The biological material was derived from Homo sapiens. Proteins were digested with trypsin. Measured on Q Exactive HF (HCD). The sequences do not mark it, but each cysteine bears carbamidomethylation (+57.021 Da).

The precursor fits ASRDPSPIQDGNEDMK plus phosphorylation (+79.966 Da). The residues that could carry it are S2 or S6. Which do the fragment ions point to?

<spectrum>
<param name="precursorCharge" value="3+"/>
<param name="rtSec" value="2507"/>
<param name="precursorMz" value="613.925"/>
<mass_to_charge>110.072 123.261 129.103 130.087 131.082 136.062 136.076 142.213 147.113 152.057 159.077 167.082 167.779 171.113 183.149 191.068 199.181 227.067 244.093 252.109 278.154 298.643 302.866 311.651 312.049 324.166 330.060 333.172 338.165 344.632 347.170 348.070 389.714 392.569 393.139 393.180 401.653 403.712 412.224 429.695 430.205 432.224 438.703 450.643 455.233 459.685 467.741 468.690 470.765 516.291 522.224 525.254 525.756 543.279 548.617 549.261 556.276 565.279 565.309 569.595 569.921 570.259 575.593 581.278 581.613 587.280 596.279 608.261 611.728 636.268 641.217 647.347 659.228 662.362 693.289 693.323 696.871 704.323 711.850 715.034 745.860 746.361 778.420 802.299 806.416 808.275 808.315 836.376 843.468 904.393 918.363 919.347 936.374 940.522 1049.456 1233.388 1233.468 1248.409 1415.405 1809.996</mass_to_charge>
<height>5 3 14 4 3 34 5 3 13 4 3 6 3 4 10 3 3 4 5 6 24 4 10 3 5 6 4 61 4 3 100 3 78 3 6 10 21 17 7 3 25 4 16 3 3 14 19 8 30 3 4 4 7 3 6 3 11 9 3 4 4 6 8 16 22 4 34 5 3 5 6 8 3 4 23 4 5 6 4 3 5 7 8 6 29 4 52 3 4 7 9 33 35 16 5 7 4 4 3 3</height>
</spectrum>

The modification must be on S6, not on S2, to fit b2 at 159.077 and b4 at 430.205. The modification is located at S6, i.e. ASRDPS[+79.9663]PIQDGNEDMK.

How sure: 99%
Ions assigned: 347.170 -> b7-H3PO4²⁺, 808.315 -> y7, 936.374 -> y8, 596.279 -> b6-H3PO4, 919.347 -> y8-NH3, 806.416 -> b8-H3PO4, 430.205 -> b4, 278.154 -> y2, 693.289 -> y6, 467.741 -> b9-H3PO4²⁺, 403.712 -> b8-H3PO4²⁺, 459.685 -> y8-H2O²⁺, 129.103 -> y1-H2O, 147.113 -> y1, 393.180 -> y3, 918.363 -> y8-H2O, 468.690 -> y8²⁺, 904.393 -> b8, 1049.456 -> y9, 636.268 -> y5, 244.093 -> int. QD, 522.224 -> y4, 525.254 -> b10-H3PO4²⁺, 298.643 -> b6-H3PO4²⁺, 130.087 -> y1-NH3, 159.077 -> b2, 131.082 -> a2